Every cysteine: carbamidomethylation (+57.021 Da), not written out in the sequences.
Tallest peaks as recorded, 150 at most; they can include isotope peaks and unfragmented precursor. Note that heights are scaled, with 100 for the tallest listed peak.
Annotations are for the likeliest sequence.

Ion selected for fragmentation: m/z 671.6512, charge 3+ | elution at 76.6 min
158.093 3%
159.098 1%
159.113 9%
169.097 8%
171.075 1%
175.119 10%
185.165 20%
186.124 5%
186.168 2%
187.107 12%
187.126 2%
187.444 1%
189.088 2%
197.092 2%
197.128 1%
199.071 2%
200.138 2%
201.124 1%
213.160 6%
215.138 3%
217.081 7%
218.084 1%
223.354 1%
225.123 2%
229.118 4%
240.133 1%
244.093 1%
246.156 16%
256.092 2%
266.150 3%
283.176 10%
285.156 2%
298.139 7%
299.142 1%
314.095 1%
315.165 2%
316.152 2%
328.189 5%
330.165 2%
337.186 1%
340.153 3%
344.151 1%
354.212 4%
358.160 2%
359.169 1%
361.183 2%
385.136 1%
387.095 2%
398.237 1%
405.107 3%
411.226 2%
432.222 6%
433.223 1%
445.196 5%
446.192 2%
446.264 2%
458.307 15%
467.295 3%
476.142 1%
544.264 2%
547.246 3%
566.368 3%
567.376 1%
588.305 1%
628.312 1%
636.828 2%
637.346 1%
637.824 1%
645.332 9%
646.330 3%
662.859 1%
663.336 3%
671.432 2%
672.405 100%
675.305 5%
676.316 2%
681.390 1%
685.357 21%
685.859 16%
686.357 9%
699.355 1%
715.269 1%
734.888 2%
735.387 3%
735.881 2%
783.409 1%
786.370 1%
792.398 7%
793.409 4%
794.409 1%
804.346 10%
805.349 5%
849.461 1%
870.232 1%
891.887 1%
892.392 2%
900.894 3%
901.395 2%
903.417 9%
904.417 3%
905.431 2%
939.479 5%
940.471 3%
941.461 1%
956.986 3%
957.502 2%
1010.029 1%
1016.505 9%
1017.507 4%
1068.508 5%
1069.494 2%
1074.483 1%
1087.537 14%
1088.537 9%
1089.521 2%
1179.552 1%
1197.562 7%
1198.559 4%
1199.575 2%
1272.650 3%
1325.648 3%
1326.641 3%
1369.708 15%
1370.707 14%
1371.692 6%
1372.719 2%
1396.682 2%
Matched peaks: y(1) +R 175.119, y(2) +A 246.156, y(3) +D 361.183, y(5) +NI 588.305, y(6) +G 645.332, y(7) +F 792.398, y(8) +F 939.479, y(9) +E 1068.508, y(10) +E 1197.562, y(11) +K 1325.648, y(11) 2+ 663.336, y(12) +A 1396.682, y(15) 2+ +EDC 900.894, b(2) +IV 213.160, b(9) 1074.483, y(1)-NH3 158.093, y(3)-NH3 344.151, y(6)-NH3 628.312, y(10)-H2O 1179.552, y(15)-H2O 2+ 891.887, y(15)-NH3 2+ 892.392, a(2) 185.165, int GNI 285.156, int EDC-H2O 387.095, int EDC 405.107, int FGNI 432.222, int EDCA 476.142, a(2) iso1 186.168, int FGNI iso1 433.223, y(6) iso1 646.330, y(15) 2+ iso1 901.395, y(10) iso1 1198.559, y(11) iso1 1326.641
Best hit: IVEDCAKEEFFGNIDAR
How sure: secure, 99%
Could also be: none
Precursor error: +0.4 ppm; Explained intensity: 23%; Source protein: Glutamate and aspartate transporter subunit ATP-binding component of ABC superfamily (gltL, Q1LRD8); Residues: 214-230; Order not shown by the fragments: I1-V2, E3-C5, N13-I14

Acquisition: The sample was obtained from Cupriavidus metallidurans CH34. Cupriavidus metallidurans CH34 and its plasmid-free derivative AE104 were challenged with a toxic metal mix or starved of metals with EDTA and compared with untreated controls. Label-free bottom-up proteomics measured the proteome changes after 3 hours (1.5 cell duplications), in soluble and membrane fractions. Proteolysis: trypsin. How were the spectra acquired? On Orbitrap Exploris 480, using HCD.